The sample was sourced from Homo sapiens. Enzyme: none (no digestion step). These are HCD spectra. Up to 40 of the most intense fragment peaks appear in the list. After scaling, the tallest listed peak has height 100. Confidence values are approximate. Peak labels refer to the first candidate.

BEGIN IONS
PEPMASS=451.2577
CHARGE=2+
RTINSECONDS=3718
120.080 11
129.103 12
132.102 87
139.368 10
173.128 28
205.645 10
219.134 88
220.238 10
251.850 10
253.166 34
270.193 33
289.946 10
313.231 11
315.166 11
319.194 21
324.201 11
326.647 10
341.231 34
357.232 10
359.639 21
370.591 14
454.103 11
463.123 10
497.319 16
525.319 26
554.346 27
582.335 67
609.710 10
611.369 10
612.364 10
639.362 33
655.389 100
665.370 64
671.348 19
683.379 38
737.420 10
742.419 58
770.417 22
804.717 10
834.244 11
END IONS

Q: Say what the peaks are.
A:
y1 +L	132.102
y2 +S	219.134
b2 +IR	270.193
b3 +A	341.231
b5 +PS	525.319
b6 +G	582.335
b7 +T	683.379
b8 +S	770.417
b2-NH3	253.166
b3-NH3	324.201
b7-H2O	665.370
a3	313.231
a5	497.319
a6	554.346
a7	655.389
a8	742.419

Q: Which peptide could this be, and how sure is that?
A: IRAPSGTSL, 0.99

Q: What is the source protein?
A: Transcription factor E2F4 (E2F4, Q16254), residues 157 to 165.

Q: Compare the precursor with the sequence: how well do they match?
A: Error in ppm: -2.3 (calculated m/z 451.2587).